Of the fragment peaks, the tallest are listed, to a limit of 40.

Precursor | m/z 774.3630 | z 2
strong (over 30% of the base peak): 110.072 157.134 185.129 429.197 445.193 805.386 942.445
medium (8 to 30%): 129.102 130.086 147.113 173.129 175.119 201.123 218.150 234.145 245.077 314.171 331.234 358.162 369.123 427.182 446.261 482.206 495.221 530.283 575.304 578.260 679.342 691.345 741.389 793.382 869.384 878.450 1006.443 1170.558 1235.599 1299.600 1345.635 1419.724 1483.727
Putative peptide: AIEDIHNLM(ox)NM(ox)SK - very high, 99%
Molecular formula: C63H106N18O23S2; Theoretical neutral mass: 1546.7120 Da; Precursor error: -0.3 ppm; Intensity explained: 66%; Backbone bonds with an ion: 9 of 12
Labelled peaks:
| m/z | ion |
|---|---|
| 110.072 | imm H |
| 129.102 | y1-18 |
| 130.086 | y1-17 |
| 147.113 | y1 |
| 157.134 | a2 |
| 185.129 | b2 |
| 234.145 | y2 |
| 245.077 | internal ED |
| 314.171 | b3 |
| 358.162 | internal IED |
| 429.197 | b4 |
| 495.221 | y4 |
| 578.260 | y5-64 |
| 679.342 | b6 |
| 691.345 | y6-64 |
| 793.382 | b7 |
| 805.386 | y7-64 |
| 869.384 | y7 |
| 942.445 | y8-64 |
| 1006.443 | y8 |
| 1170.558 | y10-64 |
| 1299.600 | y11-64 |

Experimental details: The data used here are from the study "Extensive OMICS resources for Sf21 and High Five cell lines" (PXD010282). The study covers Spodoptera frugiperda and Trichoplusia ni. Sample conditions: strain: Sf21; material: cells; extract: tryptic peptides, high pH reversed-phase prefractionated; method: MaxQuant Andromeda peak list, HCD FTMS. Digestion protease: trypsin. Where isotope peaks gave a fragment's charge, it was converted to its singly charged m/z.